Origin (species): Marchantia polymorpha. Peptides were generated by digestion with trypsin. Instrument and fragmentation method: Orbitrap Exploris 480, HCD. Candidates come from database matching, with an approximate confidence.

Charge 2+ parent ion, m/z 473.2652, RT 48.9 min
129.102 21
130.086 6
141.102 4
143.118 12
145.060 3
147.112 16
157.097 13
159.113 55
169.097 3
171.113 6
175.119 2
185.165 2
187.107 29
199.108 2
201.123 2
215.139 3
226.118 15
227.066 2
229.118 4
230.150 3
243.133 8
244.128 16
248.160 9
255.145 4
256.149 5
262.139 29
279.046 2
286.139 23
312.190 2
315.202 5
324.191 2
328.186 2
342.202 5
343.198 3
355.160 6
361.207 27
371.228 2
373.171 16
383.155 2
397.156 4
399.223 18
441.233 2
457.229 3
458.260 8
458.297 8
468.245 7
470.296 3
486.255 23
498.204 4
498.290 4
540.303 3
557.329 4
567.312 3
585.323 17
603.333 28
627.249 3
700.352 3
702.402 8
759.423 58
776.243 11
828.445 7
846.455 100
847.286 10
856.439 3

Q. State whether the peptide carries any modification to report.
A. Negative.

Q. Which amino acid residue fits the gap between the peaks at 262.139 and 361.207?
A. With a residue mass of 99.068, valine (V) matches the gap of 99.068.

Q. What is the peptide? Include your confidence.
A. VSGVELVDK [near certain]

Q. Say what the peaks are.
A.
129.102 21 y1-H2O
130.086 6 y1-NH3
141.102 4 ?
143.118 12 ?
145.060 3 int(SG)
147.112 16 y1
157.097 13 int(GV)
159.113 55 a2
169.097 3 b2-H2O
171.113 6 ?
175.119 2 ?
185.165 2 ?
187.107 29 b2
199.108 2 ?
201.123 2 int(VE-CO)
215.139 3 int(EL-CO)
226.118 15 b3-H2O
227.066 2 ?
229.118 4 int(VE)
230.150 3 ?
243.133 8 int(EL)
244.128 16 b3
248.160 9 ?
255.145 4 ?
256.149 5 ?
262.139 29 y2
279.046 2 ?
286.139 23 int(GVE)
312.190 2 ?
315.202 5 a4
324.191 2 int(VEL-H2O)
328.186 2 int(LVD)
342.202 5 int(VEL)
343.198 3 b4
355.160 6 ?
361.207 27 y3
371.228 2 ?
373.171 16 int(SGVE)
383.155 2 ?
397.156 4 ?
399.223 18 int(GVEL)
441.233 2 ?
457.229 3 int(ELVD)
458.260 8 ?
458.297 8 ?
468.245 7 ?
470.296 3 ?
486.255 23 ?
498.204 4 ?
498.290 4 ?
540.303 3 ?
557.329 4 a6
567.312 3 b6-H2O
585.323 17 b6
603.333 28 y5
627.249 3 ?
700.352 3 ?
702.402 8 y6
759.423 58 y7
776.243 11 ?
828.445 7 y8-H2O
846.455 100 y8
847.286 10 ?
856.439 3 ?

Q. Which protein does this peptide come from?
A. Uncharacterized protein (AXG93_673s1050, A0A176WI98), residues 167 to 175.

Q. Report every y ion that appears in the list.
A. y1, y2, y3, y5, y6, y7 and y8.

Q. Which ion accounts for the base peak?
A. What appears at m/z 846.455 is y8, namely the last 8 residues (SGVELVDK), charge 1+.

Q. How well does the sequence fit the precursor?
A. Against the calculated m/z of 473.2662, the error is -2.1 ppm.